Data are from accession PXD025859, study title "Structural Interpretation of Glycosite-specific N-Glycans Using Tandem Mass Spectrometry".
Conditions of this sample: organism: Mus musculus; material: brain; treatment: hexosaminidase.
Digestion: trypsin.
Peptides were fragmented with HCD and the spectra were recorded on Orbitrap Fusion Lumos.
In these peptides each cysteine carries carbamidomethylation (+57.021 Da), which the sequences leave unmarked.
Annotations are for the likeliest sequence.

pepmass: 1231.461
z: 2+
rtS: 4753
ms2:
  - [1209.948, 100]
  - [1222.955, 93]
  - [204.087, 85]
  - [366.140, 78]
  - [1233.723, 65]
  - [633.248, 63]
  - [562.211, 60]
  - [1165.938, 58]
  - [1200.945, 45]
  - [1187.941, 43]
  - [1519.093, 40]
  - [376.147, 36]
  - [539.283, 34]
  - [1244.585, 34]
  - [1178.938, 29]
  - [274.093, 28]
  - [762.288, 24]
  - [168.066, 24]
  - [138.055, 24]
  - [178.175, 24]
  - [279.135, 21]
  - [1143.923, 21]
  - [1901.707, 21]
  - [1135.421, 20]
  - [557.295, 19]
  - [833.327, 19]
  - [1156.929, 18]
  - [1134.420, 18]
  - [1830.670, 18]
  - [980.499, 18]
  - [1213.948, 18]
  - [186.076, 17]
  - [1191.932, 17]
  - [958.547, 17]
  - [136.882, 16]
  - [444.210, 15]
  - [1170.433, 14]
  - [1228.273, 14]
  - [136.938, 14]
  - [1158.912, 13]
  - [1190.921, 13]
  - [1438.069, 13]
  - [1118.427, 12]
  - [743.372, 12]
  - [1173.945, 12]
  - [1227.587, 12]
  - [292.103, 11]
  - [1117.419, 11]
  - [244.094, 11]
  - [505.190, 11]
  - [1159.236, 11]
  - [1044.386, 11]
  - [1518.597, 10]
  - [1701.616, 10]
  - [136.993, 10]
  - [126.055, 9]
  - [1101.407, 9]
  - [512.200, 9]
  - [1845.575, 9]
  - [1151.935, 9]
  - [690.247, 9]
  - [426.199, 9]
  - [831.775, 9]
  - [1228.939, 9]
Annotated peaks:
y2-H2O 244.094
y4 376.147
b4-H2O 426.199
b4 444.210
y5 505.190
b5-H2O 539.283
b5 557.295
y6 562.211
y7 633.248
b6 743.372
y8 762.288
y9 833.327
y12 1134.420
y12 iso1 1135.421
precursor-NH3++ 1222.955
Assignment: DNLTLWTSDTQGDEAEAGEGGEN + an iron(III) ion in place of three protons (+52.911 Da) (site open)
Confidence in the match: 0.40
Precursor neutral mass: 2460.907 Da